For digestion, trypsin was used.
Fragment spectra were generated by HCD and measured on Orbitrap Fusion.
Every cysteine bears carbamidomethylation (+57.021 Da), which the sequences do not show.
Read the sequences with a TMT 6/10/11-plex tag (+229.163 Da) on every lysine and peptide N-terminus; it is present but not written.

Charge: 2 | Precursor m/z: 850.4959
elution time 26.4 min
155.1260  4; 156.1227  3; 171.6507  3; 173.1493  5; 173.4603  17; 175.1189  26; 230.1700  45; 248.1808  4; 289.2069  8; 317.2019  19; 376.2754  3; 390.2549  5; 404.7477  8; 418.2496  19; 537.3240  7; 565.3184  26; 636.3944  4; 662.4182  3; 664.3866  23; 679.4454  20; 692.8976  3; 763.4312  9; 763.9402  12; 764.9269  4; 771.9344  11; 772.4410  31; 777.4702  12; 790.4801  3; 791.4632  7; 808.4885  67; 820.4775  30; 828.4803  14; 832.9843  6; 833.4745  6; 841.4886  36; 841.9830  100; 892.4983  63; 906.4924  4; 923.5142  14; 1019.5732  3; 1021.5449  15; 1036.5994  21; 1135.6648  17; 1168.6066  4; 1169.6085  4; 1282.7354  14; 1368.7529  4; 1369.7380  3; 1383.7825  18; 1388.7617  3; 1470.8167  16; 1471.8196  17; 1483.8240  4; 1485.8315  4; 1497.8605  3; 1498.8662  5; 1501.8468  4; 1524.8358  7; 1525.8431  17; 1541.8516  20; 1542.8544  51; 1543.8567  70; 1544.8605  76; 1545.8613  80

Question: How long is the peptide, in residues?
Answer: It contains 10 residues.

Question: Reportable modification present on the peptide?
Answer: No reportable modification.

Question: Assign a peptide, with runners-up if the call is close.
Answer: STFVLDEFKR
Confidence in the match: high, 99%

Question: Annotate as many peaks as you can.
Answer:
175.12 → y1+
679.45 → y3+
808.49 → y4+
923.51 → y5+
1036.60 → y6+
1135.66 → y7+
1282.74 → y8+
1383.78 → y9+
317.20 → b1+
418.25 → b2+
565.32 → b3+
664.39 → b4+
777.47 → b5+
892.50 → b6+
1021.54 → b7+
1168.61 → b8+
763.43 → b9++
662.42 → y3-NH3+
790.48 → y4-H2O+
791.46 → y4-NH3+
906.49 → y5-NH3+
1019.57 → y6-NH3+
289.21 → a1+
390.25 → a2+
537.32 → a3+
636.39 → a4+
841.49 → parent-H2O++
841.98 → parent-NH3++
230.17 → whole tag
1169.61 → b8+ M+1

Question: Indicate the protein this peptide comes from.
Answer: Elongation factor 1-gamma (EEF1G, P26641), residues 286 to 295.